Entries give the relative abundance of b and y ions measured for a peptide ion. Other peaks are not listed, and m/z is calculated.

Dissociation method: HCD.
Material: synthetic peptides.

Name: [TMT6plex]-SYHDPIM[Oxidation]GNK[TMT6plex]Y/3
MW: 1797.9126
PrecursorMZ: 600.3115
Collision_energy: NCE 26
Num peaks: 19
309.166 7 b3²⁺
366.679 59 b4²⁺
415.206 44 b5²⁺
429.223 7 y5²⁺
471.748 44 b6²⁺
480.266 7 b2
534.292 52 y7²⁺
539.339 15 y2
545.265 30 b7²⁺
573.776 4 b8²⁺
591.805 11 y8²⁺
617.324 30 b3
653.382 11 y3
710.403 63 y4
732.351 100 b4
857.439 59 y5
942.488 7 b6
970.523 7 y6
1067.576 7 y7

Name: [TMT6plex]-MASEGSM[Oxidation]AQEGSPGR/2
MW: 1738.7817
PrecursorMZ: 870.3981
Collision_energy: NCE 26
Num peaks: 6
329.193 50 y3
361.211 50 b1
473.247 100 y5
648.322 100 b4
1267.550 50 b10
1411.603 50 b12

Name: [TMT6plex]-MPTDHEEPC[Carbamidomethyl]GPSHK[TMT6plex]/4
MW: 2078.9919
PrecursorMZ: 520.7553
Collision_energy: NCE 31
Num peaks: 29
257.171 25 y2²⁺
349.213 12 y4²⁺
361.211 9 b1
376.276 41 y1
377.724 17 y5²⁺
406.202 27 b5²⁺
457.739 10 y6²⁺
469.561 32 y10³⁺
470.723 42 b6²⁺
506.266 100 y7²⁺
507.903 5 y11³⁺
513.335 29 y2
535.245 60 b7²⁺
559.311 10 b3
568.915 6 b13³⁺
570.787 12 y8²⁺
573.937 10 y13³⁺
583.771 5 b8²⁺
600.367 17 y3
635.308 46 y9²⁺
663.786 12 b9²⁺
674.338 99 b4
692.297 35 b10²⁺
697.419 9 y4
703.838 10 y10²⁺
754.441 12 y5
784.340 11 b12²⁺
811.397 7 b5
1069.482 18 b7

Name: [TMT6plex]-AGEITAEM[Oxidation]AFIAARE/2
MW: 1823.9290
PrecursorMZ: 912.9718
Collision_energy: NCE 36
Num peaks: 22
148.060 1 y1
301.207 46 b1
304.162 7 y2
358.229 20 b2
375.199 10 y3
446.236 17 y4
487.271 100 b3
559.320 10 y5
600.355 47 b4
701.403 38 b5
706.388 9 y6
772.440 31 b6
777.425 19 y7
839.445 4 b14²⁺
901.483 41 b7
924.461 3 y8
1048.518 4 b8
1119.555 6 b9
1124.541 2 y10
1225.588 3 y11
1266.624 4 b10
1450.745 1 b12

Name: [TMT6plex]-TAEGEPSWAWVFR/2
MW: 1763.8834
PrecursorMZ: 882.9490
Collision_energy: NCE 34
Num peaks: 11
175.119 67 y1
322.187 17 y2
331.218 67 b1
402.255 50 b2
531.298 67 b3
588.319 17 b4
717.362 100 b5
901.446 17 b7
1048.536 67 y8
1158.563 33 b9
1234.600 33 y10

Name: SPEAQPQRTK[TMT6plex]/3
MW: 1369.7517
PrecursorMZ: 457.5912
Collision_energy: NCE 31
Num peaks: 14
185.092 14 b2
314.135 6 b3
317.216 2 y3²⁺
376.276 3 y1
381.245 1 y4²⁺
385.172 3 b4
429.772 46 y5²⁺
477.323 3 y2
493.801 17 y6²⁺
513.230 1 b5
529.319 78 y7²⁺
593.841 100 y8²⁺
642.367 13 y9²⁺
858.536 1 y5

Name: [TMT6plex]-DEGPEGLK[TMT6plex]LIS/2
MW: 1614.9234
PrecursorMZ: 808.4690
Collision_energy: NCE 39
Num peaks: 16
345.197 78 b1
474.240 55 b2
531.261 32 b3
628.314 7 b4
642.864 100 b8²⁺
689.476 17 y4
699.406 45 b9²⁺
755.948 21 b10²⁺
757.357 28 b5
802.560 5 y5
814.378 33 b6
859.581 15 y6
927.462 23 b7
1085.677 6 y8
1142.698 9 y9
1271.741 5 y10

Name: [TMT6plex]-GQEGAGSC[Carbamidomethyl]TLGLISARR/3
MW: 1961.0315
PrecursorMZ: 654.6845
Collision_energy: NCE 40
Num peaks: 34
166.114 2 y2²⁺
175.119 100 y1
245.148 2 y4²⁺
287.192 12 b1
301.690 6 y5²⁺
331.220 4 y2
358.232 7 y6²⁺
386.743 15 y7²⁺
402.257 5 y3
415.250 27 b2
443.285 13 y8²⁺
489.289 18 y4
493.809 4 y9²⁺
544.293 30 b3
573.824 5 y10²⁺
601.314 60 b4
602.373 11 y5
645.851 8 y12²⁺
672.351 52 b5
681.370 5 y13²⁺
709.880 16 y14²⁺
729.373 59 b6
772.479 32 y7
774.402 10 y15²⁺
816.405 47 b7
838.431 5 y16²⁺
894.467 26 b16²⁺
976.436 23 b8
986.611 7 y9
1077.483 22 b9
1146.641 4 y10
1190.567 6 b10
1247.589 18 b11
1360.673 7 b12

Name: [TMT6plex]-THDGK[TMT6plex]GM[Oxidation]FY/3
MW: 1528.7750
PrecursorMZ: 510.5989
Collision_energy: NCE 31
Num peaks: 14
182.081 36 y1
234.642 29 b2²⁺
292.156 36 b3²⁺
320.666 16 b4²⁺
329.150 43 y2
331.218 11 b1
468.277 36 b2
499.295 45 b5²⁺
527.806 66 b6²⁺
583.304 34 b3
601.324 100 b7²⁺
674.858 18 b8²⁺
890.464 5 y5
947.486 7 y6

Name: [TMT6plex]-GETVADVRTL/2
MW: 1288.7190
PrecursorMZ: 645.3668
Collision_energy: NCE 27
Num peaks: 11
233.150 1 y2
416.234 3 b2
488.319 100 y4
517.282 2 b3
529.296 8 b8²⁺
579.819 3 b9²⁺
616.350 2 b4
687.387 2 b5
802.414 80 b6
874.499 2 y8
901.483 1 b7